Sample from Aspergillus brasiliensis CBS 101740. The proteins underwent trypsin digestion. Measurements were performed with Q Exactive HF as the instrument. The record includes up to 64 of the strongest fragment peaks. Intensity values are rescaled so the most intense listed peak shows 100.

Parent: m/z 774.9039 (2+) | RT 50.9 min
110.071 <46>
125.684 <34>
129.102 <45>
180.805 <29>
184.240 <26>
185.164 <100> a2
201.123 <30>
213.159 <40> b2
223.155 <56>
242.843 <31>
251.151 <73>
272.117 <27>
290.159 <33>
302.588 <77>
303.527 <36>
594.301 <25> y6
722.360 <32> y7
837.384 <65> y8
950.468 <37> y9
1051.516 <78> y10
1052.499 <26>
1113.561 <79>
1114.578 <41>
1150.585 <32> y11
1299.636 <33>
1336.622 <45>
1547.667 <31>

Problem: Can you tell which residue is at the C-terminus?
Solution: R, arginine.

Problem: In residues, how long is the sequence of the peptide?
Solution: 15 residues.

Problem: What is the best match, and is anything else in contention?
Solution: VIGEVTLDQAYGGAR
Posterior probability: 99%
Alternative assignments: none close

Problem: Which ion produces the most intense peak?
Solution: m/z 185.164 = a2; the first 2 residues (VI), charge 1+, minus CO.

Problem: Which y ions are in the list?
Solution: y6, y7, y8, y9, y10 and y11.

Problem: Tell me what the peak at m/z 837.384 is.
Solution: Ion y8 is the peak at m/z 837.384: the last 8 residues (DQAYGGAR), charge 1+.